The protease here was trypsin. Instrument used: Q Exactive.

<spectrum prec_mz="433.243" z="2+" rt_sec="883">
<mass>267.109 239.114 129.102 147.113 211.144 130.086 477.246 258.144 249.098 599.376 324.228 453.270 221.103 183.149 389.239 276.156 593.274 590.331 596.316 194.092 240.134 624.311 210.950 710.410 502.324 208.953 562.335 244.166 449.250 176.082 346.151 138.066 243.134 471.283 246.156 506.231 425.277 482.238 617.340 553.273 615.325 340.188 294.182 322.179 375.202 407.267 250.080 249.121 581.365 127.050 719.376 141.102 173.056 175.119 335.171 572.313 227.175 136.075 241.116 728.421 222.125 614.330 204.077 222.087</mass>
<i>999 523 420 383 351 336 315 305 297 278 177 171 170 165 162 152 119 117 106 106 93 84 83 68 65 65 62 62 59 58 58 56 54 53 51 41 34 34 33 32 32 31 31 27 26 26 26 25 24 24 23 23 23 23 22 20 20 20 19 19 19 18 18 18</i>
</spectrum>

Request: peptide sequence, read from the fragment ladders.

Given a precursor m/z of 433.243 and a charge of 2+, the neutral mass equals 864.471 Da.

y ions in order from the C-terminus, measured from water plus a proton (19.018):
y1 147.113: +128.095 = K
y2 276.156: +129.043 = E
y3 389.239: +113.083 = L/I
y4 502.324: +113.085 = L/I
y5 599.376: +97.052 = P
y6 728.421: +129.045 = E
Going from the last y ion to the whole peptide (MH+): 137.06 = H

The b series goes from the N-terminus, and its starting value is a proton (1.007):
b2 267.109: +266.102 = a gap consistent with E + H
b4 477.246: +210.137 = a gap consistent with L/I + P
b5 590.331: +113.085 = L/I
b6 719.376: +129.045 = E
Between the last b ion and the whole peptide (MH+ - H2O): 128.09 = K

The peptide matched here is HEPLLEK; its mass is calculated as 864.471 Da. The masses do not tell L from I, so that choice is not read from the ladders.

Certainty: 0.99
Fragment annotation: 147.113 y(1), 276.156 y(2), 389.239 y(3), 502.324 y(4), 599.376 y(5), 728.421 y(6), 267.109 b(2), 477.246 b(4), 590.331 b(5), 719.376 b(6), 129.102 y(1)-H2O, 130.086 y(1)-NH3, 258.144 y(2)-H2O, 581.365 y(5)-H2O, 710.410 y(6)-H2O, 249.098 b(2)-H2O, 346.151 b(3)-H2O, 239.114 a(2), 449.250 a(4), 562.335 a(5), 183.149 internal PL-CO, 211.144 internal PL, 227.175 internal LL, 243.134 internal LE, 322.179 internal EPL-H2O, 324.228 internal PLL, 340.188 internal EPL, 453.270 internal EPLL